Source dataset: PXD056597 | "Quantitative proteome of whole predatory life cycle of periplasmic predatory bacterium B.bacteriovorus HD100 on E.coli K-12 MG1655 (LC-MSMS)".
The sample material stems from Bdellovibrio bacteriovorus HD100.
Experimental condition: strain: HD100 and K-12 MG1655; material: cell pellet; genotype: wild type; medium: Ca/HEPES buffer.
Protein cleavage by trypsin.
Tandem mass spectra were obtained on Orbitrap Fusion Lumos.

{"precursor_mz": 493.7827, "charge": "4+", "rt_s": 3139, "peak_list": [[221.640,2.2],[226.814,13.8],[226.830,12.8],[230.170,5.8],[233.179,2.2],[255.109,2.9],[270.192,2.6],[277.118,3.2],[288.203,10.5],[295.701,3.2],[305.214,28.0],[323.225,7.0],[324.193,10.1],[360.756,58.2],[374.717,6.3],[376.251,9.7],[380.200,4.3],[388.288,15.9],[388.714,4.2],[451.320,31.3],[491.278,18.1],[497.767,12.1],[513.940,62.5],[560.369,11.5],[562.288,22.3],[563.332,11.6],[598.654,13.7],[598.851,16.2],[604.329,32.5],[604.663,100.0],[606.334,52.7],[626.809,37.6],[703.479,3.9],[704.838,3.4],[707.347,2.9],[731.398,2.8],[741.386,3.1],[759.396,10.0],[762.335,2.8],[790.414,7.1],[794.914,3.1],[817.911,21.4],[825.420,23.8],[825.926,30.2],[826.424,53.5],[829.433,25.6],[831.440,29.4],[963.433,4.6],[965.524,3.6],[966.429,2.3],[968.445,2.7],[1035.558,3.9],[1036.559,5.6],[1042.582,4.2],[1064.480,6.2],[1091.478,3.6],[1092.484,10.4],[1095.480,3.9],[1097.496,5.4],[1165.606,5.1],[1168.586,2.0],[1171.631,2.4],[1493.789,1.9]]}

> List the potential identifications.
  [+304.2071]-ADREAFEELRK[+304.2071] 99%

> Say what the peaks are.
mz,ion
451.320,y_1
360.756,y_3^2
563.332,y_6^2
598.851,y_7^2
376.251,b_1
491.278,b_2
324.193,b_3^2
388.714,b_4^2
497.767,b_6^2
562.288,b_7^2
626.809,b_8^2
295.701,y_2-NH3^2
703.479,y_3-NH3
759.396,b_4-NH3
380.200,b_4-NH3^2
305.214,intact tag